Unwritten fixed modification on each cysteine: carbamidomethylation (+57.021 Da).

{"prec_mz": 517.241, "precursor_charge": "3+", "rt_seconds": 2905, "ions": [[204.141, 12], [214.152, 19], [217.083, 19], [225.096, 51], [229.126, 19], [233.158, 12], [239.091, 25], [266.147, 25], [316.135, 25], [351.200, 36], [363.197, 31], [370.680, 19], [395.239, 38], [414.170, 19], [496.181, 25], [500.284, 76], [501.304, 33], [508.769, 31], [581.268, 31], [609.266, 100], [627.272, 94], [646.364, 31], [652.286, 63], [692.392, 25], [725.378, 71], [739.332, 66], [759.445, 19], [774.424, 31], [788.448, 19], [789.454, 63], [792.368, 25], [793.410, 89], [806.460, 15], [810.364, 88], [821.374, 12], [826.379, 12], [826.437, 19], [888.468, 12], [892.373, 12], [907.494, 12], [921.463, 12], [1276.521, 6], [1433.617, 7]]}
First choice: SHDSSLLASADDFGK
Est. probability: 99%
Calculated mass: 1548.7056 Da | Neutral mass: 1548.701 Da | Order taken from the database: S1-H2, D3-L6, F13-K15
Annotated peaks:
351.200 y(3) +FGK
581.268 y(5) +DD
652.286 y(6) +A
739.332 y(7) +S
810.364 y(8) +A
225.096 b(2) +SH
627.272 b(6)
370.680 b(7)++ +L
792.368 y(8)-H2O
496.181 b(5)-H2O
609.266 b(6)-H2O

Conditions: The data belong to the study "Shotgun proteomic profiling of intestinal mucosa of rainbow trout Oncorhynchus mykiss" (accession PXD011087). Derived from Oncorhynchus mykiss. Experimental condition: material: posterior intestinal mucosa; treatment: mock exposure (sterile tryptic soya broth); time: 3 days post exposure; extract: FASP tryptic digest. The proteins were cleaved with trypsin. The spectra were recorded on TripleTOF 5600.